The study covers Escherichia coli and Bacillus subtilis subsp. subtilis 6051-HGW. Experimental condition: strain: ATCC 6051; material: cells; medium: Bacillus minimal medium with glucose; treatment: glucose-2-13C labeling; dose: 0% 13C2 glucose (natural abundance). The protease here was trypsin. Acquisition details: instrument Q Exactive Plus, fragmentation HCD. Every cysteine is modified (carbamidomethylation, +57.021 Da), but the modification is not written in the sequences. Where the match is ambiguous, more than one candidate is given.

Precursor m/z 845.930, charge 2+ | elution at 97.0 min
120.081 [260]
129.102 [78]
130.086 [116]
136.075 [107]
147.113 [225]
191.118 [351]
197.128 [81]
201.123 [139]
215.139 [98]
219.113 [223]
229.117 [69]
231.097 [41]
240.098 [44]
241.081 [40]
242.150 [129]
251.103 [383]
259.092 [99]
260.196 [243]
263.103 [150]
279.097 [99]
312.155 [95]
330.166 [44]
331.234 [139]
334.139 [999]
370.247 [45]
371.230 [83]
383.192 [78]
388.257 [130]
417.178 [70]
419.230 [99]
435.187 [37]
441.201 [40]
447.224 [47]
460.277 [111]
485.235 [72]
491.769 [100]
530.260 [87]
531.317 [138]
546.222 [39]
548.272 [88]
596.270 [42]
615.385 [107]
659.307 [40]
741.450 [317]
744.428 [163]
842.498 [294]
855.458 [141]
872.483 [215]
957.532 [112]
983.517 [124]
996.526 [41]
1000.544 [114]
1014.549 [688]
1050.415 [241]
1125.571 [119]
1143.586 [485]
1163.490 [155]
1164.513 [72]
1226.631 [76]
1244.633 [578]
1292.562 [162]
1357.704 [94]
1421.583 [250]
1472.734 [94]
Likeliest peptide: AFDLTEGDTPIAEALK
Probability: 99%
Chemical formula: C75H119N17O27 | Calculated mass: 1689.8461 Da | From protein: Uncharacterized sugar epimerase YhfK (yhfK, O07609) | Location: 197-212 | Protein's organism: Bacillus subtilis | Observed mass: 1689.845 Da | Stretches of unproven order: A1-F2, P10-I11
Fragment assignments:
334.139: b3
1014.549: y10
1244.633: y12
1143.586: y11
191.118: a2
741.450: y7
842.498: y8
120.081: F immonium
260.196: y2
147.113: y1
219.113: b2
263.103: int(FD)
201.123: int(DL-CO)
331.234: y3
531.317: y5
1125.571: y11-H2O
130.086: y1-NH3
957.532: y9
460.277: y4
419.230: a4
215.139: int(LT)
312.155: int(DLT-H2O)
1472.734: y14
548.272: b5
530.260: b5-H2O
197.128: int(LT-H2O)
129.102: y1-H2O
1226.631: y12-H2O
229.117: int(DL)
447.224: b4
330.166: int(DLT)
996.526: y10-H2O
231.097: int(TE)
659.307: b6-H2O